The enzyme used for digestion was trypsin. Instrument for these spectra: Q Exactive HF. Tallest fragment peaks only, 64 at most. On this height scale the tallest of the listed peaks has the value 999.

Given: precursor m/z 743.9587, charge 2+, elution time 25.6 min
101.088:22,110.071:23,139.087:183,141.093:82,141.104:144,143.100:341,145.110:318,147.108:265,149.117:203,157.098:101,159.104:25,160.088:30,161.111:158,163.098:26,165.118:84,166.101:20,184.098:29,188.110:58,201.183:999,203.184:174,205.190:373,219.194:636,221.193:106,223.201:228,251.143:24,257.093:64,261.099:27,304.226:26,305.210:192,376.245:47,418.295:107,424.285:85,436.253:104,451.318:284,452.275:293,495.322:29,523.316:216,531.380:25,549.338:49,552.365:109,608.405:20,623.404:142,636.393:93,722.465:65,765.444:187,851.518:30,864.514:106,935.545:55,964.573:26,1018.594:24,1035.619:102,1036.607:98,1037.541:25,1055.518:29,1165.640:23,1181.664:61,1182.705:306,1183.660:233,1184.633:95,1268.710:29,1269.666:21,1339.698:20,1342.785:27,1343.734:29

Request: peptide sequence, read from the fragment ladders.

Taking the precursor at m/z 743.9587 with its charge of 2+, we get a neutral mass of 1485.903 Da.

y ions, from the C-terminus, starting at water plus a proton (19.018):
y1 451.318: +432.300 = K(+304.21)
y2 552.365: +101.047 = T
y3 623.404: +71.039 = A
y4 722.465: +99.061 = V
y5 851.518: +129.053 = E
Last y ion to whole peptide (MH+): 635.39 = an unresolved gap

b series (read from the N-terminus; start 1.007, a proton):
b1 452.275: +451.268 = F with the terminal +304.21
b2 523.316: +71.041 = A
b3 636.393: +113.077 = L/I
b4 765.444: +129.051 = E
b5 864.514: +99.070 = V
b6 935.545: +71.031 = A
b7 1036.607: +101.062 = T
How far from the last b ion to MH+ minus water? 432.29 = K(+304.21)

Peptide: [+304.2054]-FALEVATK[+304.2054] | calculated mass: 1485.902 Da. These steps cannot tell L from I.

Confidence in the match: very high, 99%
Explained peaks: whole tag = 305.21; a1 = 424.29; y1 = 451.32; b1 = 452.28; a2 = 495.32; b2 = 523.32; y2 = 552.37; a3 = 608.41; y3 = 623.40; b3 = 636.39; y4 = 722.47; b4 = 765.44; y5 = 851.52; b5 = 864.51; b6 = 935.55; b7-H2O = 1018.59; y7 = 1035.62; b7 = 1036.61